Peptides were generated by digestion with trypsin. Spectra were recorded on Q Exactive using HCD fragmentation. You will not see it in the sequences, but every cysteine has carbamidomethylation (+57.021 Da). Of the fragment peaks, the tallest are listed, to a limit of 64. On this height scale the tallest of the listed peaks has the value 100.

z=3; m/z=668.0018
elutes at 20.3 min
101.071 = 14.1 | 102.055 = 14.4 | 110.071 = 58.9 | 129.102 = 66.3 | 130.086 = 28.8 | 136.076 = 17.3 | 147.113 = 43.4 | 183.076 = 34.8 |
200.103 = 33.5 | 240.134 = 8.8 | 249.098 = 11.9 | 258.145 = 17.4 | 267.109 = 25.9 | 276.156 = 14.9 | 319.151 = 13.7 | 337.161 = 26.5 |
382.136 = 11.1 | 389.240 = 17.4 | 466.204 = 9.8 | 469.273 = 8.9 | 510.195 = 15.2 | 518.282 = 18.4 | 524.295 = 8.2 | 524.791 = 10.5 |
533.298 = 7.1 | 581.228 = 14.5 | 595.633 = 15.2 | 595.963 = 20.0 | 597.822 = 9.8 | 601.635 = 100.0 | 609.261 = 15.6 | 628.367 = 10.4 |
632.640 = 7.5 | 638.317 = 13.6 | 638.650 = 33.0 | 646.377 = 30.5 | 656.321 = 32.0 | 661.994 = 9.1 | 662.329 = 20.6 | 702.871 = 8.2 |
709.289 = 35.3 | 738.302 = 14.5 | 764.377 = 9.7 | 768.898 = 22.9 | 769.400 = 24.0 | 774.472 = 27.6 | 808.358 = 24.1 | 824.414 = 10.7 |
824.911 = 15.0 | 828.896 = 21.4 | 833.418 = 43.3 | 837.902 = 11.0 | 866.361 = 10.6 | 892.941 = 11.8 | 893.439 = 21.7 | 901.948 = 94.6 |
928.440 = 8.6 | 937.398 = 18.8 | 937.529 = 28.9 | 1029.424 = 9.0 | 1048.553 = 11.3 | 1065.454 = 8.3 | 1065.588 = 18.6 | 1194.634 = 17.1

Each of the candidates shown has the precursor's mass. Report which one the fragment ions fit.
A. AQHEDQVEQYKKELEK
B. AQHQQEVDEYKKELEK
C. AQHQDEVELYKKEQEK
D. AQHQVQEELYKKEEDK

Selected: A, AQHEDQVEQYKKELEK. Matched fragment ions of the b and y series: 24 for A, 15 for B, 15 for C and 7 for D.

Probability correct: 0.99
Assigned peaks: 101.071 Q immonium; 102.055 E immonium; 110.071 H immonium; 129.102 y1-H2O; 130.086 y1-NH3; 136.076 Y immonium; 147.113 y1; 183.076 b2-NH3; 200.103 b2; 249.098 internal HE-H2O; 258.145 y2-H2O; 267.109 internal HE; 276.156 y2; 319.151 b3-H2O; 337.161 b3; 382.136 internal HED; 389.240 y3; 466.204 b4; 469.273 y7++; 510.195 internal QHED; 518.282 y4; 524.295 y8-H2O++; 524.791 y8-NH3++; 533.298 y8++; 581.228 b5; 597.822 y9++; 601.635 y14+++; 628.367 y5-H2O; 646.377 y5; 661.994 precursor-H2O+++; 662.329 precursor-NH3+++; 702.871 y11-NH3++; 709.289 b6; 768.898 y12++; 769.400 y12++ iso1; 774.472 y6; 808.358 b7; 824.414 y13-H2O++; 824.911 y13-NH3++; 833.418 y13++; 892.941 y14-H2O++; 893.439 y14-NH3++; 901.948 y14++; 928.440 b15++; 937.398 b8; 937.529 y7; 1065.454 b9; 1065.588 y8; 1194.634 y9